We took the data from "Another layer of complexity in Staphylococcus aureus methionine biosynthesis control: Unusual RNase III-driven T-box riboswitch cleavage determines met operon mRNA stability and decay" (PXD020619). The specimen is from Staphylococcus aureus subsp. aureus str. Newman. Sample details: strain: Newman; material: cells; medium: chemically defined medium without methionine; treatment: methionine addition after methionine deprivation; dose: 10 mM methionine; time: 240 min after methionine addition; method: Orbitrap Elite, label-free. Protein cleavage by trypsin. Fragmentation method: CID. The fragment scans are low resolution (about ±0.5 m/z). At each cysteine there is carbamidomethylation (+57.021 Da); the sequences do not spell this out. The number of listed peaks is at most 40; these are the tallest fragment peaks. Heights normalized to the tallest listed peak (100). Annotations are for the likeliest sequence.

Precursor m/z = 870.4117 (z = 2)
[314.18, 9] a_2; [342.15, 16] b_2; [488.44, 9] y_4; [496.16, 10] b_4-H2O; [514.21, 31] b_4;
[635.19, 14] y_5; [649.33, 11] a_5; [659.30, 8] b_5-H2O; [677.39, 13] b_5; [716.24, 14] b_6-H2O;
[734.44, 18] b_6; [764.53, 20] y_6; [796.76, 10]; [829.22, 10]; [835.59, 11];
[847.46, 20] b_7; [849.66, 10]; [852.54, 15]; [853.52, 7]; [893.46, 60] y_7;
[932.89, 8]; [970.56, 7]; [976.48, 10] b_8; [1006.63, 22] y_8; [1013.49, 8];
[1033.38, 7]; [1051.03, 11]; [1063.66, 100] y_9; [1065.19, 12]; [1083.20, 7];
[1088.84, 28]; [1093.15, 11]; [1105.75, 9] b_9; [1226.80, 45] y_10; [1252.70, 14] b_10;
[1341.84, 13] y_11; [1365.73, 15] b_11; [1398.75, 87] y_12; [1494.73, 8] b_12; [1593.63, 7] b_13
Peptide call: [Delta:H(2)C(2)]-EWGDYGIEEFLEVK
Confidence: 90%
Precursor error: -0.1 ppm
Intensity explained: 78%
Protein's organism: Staphylococcus aureus
Precursor neutral mass: 1738.809 Da